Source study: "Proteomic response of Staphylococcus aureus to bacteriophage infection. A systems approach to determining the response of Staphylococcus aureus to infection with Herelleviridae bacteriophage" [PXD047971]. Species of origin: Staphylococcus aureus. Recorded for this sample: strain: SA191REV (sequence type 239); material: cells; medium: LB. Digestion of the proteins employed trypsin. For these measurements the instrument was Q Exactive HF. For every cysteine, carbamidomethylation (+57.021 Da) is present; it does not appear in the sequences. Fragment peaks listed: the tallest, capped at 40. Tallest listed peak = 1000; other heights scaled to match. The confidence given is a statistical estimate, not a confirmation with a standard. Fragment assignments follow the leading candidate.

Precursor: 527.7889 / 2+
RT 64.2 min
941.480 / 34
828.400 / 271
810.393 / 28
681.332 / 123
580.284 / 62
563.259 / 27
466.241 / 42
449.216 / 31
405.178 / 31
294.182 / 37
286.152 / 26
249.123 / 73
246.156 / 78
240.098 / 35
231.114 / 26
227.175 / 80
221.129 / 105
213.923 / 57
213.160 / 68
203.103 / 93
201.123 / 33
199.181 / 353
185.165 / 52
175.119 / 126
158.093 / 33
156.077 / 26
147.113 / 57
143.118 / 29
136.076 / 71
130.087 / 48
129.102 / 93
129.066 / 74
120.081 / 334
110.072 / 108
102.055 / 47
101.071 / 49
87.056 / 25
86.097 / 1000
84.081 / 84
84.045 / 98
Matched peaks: 86.097: Imm-L/I, 87.056: Imm-N, 101.071: int(GA-CO), 120.081: Imm-F, 129.066: int(GA), 136.076: Imm-Y, 158.093: y1-NH3, 175.119: y1, 199.181: a2, 221.129: int(FT-CO), 227.175: b2, 231.114: int(FT-H2O), 246.156: y2, 249.123: int(FT), 286.152: y3-NH3, 449.216: y4-NH3, 466.241: y4, 563.259: y5-NH3, 580.284: y5, 681.332: y6, 810.393: y7-H2O, 828.400: y7, 941.480: y8
Top candidate: IIFTNYGAR
Confidence: 99%
Formula: C49H75N13O13
Matched intensity: 76%
Bond coverage: 7 of 8
Measured neutral mass: 1053.563 Da